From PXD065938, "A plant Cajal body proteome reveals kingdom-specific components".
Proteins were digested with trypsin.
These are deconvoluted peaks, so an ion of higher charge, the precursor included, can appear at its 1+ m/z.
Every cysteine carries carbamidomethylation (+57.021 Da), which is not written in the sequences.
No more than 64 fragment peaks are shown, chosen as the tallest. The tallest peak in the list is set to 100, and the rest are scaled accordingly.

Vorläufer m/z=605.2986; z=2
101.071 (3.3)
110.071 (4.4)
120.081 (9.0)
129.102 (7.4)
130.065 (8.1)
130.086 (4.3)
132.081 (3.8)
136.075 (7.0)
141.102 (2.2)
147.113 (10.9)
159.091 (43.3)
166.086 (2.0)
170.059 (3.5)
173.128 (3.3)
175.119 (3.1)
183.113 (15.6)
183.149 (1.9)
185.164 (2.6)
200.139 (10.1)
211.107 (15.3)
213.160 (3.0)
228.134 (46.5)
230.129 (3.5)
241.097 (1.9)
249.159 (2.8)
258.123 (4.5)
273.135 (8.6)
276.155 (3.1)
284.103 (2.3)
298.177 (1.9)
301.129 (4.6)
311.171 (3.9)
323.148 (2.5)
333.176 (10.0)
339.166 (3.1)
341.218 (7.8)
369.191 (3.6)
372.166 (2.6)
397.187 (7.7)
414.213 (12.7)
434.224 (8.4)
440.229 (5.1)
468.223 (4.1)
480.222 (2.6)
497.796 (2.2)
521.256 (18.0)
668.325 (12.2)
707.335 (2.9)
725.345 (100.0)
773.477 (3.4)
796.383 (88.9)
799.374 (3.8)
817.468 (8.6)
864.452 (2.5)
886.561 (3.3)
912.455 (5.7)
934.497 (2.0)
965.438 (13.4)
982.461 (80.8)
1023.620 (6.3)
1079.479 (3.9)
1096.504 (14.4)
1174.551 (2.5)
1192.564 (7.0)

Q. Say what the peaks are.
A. 725.345 is y7, 796.383 is y8, 982.461 is y9, 228.134 is b2, 159.091 is imm W, 521.256 is y5, 211.107 is b2-17, 1096.504 is y10, 965.438 is y9-17, 414.213 is b3, 668.325 is y6, 147.113 is y1, 200.139 is a2, 333.176 is y3, 120.081 is imm F, 273.135 is int(NW-28), 434.224 is y4, 397.187 is b3-17, 129.102 is y1-18, 301.129 is int(NW), 258.123 is int(WA), 130.086 is y1-17, 468.223 is b4-17, 1079.479 is y10-17, 230.129 is int(WA-28), 276.155 is y2, 707.335 is y7-18, 372.166 is int(NWA)

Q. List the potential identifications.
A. LNWAGFSTGEK (prob. 0.99)